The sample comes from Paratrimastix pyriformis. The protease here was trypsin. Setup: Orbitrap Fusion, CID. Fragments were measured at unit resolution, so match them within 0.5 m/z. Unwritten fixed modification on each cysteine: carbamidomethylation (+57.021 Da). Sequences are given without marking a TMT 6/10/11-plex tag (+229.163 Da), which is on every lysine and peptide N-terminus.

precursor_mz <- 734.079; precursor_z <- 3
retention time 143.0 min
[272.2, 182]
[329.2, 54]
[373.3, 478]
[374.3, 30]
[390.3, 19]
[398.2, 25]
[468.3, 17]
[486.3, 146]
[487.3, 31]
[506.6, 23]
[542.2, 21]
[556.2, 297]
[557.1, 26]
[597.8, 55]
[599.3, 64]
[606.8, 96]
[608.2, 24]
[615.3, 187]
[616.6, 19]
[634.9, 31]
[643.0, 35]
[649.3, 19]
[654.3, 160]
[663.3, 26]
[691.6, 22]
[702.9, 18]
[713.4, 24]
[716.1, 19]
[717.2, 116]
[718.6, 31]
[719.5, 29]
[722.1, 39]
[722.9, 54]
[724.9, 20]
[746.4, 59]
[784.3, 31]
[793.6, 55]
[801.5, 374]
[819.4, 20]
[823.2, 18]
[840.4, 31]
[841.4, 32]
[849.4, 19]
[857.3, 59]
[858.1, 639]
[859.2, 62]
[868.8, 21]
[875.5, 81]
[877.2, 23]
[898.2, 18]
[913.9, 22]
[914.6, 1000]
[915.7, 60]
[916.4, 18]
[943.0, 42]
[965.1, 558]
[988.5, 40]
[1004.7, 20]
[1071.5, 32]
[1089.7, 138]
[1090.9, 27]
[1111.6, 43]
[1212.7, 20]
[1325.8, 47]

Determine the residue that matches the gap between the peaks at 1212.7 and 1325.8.
The interval measures 113.1 and matches leucine or isoleucine (L/I), residue mass 113.1.

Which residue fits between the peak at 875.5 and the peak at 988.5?
For a gap of 113.0, the match is leucine or isoleucine (L/I), with residue mass 113.1.

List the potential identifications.
1. ASGGLPEGNVTIEFLITPR (99%)

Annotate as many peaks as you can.
- 272.2: y2
- 373.3: y3
- 374.3: y3 iso1
- 486.3: y4
- 487.3: y4 iso1
- 556.2: b10^2
- 597.8: b11-H2O^2
- 599.3: y5
- 606.8: b11^2
- 615.3: b5
- 654.3: b12-H2O^2
- 746.4: y6
- 793.6: y14^2
- 801.5: b14^2
- 841.4: b7
- 858.1: b15^2
- 875.5: y7
- 914.6: b16^2
- 965.1: b17^2
- 988.5: y8
- 1089.7: y9
- 1090.9: y9 iso1
- 1111.6: b10
- 1212.7: b11
- 1325.8: b12

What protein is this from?
Defective in cullin neddylation protein (PAPYR_654, A0ABQ8UU55), residues 66 to 84.

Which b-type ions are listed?
b5, b7, b10, b11, b12, b14, b15, b16 and b17.

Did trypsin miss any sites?
No missed sites.